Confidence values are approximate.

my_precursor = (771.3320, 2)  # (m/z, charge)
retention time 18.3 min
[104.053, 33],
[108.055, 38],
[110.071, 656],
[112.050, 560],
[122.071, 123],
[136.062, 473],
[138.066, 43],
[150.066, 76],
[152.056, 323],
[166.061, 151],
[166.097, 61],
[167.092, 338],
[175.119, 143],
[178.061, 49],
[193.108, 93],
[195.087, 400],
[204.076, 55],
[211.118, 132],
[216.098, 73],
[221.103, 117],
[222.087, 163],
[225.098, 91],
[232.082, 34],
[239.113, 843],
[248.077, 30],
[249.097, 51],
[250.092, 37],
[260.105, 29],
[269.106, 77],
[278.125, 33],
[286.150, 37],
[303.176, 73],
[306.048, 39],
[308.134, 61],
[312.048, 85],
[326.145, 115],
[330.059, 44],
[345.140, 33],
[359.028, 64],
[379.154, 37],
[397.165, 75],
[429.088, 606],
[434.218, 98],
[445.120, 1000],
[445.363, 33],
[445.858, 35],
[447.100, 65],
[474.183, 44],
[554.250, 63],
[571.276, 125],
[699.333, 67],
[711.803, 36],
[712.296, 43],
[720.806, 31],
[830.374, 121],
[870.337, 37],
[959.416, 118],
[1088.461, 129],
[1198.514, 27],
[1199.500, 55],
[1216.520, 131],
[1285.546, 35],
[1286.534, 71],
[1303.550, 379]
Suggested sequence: THSQEEMQHMQR
Est. probability: 90%
Modifications: none; Formula: C60H96N22O22S2; Monoisotopic mass: 1540.6511 Da; Error: -1.1 ppm; Explained intensity: 43%; Bonds covered: 11 of 11; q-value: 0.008; Residues whose order the peaks leave open: none
Explained peaks: immonium M (104.053); immonium H (110.071); y(1) (175.119); a(2) (211.118); int SQ (216.098); b(2)-H2O (221.103); int HS (225.098); b(2) (239.113); int MQ (260.105); int HM (269.106); y(2)-NH3 (286.150); y(2) (303.176); b(3)-H2O (308.134); b(3) (326.145); int SQE (345.140); int MQH (397.165); y(3) (434.218); int SQEE (474.183); y(4)-NH3 (554.250); y(4) (571.276); y(5) (699.333); y(11)-H2O++ (711.803); y(11)++ (720.806); y(6) (830.374); y(7) (959.416); y(8) (1088.461); y(9)-H2O (1198.514); y(9)-NH3 (1199.500); y(9) (1216.520); y(10)-H2O (1285.546); y(10) (1303.550)

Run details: Enzyme used for proteolysis: trypsin. Fragment ions were generated by HCD.